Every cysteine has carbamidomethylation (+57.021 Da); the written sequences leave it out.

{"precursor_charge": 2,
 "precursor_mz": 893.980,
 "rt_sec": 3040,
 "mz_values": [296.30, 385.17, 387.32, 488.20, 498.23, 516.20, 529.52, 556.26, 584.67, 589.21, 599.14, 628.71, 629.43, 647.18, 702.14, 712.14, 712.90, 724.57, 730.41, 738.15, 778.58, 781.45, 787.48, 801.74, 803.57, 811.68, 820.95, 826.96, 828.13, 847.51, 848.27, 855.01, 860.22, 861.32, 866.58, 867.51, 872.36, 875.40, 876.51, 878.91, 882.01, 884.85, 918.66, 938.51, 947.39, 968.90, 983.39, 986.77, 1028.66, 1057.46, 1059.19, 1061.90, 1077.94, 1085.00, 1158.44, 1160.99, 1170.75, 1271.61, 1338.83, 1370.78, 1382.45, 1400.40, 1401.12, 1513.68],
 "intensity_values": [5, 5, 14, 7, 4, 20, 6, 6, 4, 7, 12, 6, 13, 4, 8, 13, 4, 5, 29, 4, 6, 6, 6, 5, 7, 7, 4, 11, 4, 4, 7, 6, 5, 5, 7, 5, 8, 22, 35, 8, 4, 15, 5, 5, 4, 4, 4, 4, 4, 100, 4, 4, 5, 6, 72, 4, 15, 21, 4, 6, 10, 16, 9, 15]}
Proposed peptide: CLLELTPEEIIETVK
Estimated probability: 0.99
Calculated mass: 1785.9434 Da | Matched intensity: 52% | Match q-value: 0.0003 | Source protein: NADH-quinone oxidoreductase subunit NuoF (FXB42_01830, A0A5D0WX77) | Organism: Acetobacterium wieringae | Neutral mass: 1785.945 Da
Ions assigned:
m/z 387.32: b_3
m/z 488.20: a_4
m/z 498.23: b_4-H2O
m/z 516.20: b_4
m/z 589.21: y_5
m/z 629.43: b_5
m/z 702.14: y_6 or a_6
m/z 712.14: b_6-H2O
m/z 730.41: b_6
m/z 884.85: p-H2O 2+
m/z 1057.46: y_9
m/z 1158.44: y_10
m/z 1271.61: y_11
m/z 1400.40: y_12
m/z 1513.68: y_13

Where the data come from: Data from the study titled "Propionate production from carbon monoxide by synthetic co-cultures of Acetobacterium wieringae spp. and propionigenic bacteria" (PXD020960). Organisms in this study: Acetobacterium wieringae and Anaerotignum neopropionicum DSM 3847. Protease: trypsin. Recorded with CID fragmentation (instrument: LTQ Orbitrap). Expect fragment mass errors of up to 0.5 m/z.